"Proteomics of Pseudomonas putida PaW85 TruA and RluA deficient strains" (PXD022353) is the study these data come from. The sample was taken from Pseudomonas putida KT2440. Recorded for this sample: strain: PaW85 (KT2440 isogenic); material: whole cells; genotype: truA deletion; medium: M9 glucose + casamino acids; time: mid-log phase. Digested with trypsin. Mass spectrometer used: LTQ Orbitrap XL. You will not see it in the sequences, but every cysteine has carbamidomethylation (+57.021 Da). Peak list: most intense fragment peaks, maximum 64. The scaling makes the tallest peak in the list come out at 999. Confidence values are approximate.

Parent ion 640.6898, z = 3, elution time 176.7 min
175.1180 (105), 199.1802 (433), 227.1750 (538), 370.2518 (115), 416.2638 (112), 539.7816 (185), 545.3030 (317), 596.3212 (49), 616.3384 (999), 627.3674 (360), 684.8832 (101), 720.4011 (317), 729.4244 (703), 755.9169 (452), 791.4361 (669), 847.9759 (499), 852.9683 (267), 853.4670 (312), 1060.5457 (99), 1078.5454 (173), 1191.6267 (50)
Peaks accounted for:
ion	m/z
y1 +R	175.1180
y3 +LQ	416.2638
y4 +E	545.3030
y5 +A	616.3384
y6 +L	729.4244
y14 2+	852.9683
b9	1078.5454
b9 2+	539.7816
b10 +I	1191.6267
b10 2+	596.3212
b9-H2O	1060.5457
internal IL-CO	199.1802
internal IL	227.1750
y14 2+ isotope	853.4670
Assignment: SKLDRYDLSILAELQR
Confidence: probable, 90%
Other contenders: n/a
PTMs: none
Monoisotopic mass: 1919.0476 Da
Mass error: -0.0 ppm
Explained intensity: 63%
Organism: Pseudomonas putida
Order taken from the database: S1-K2, L3-S9, L14-Q15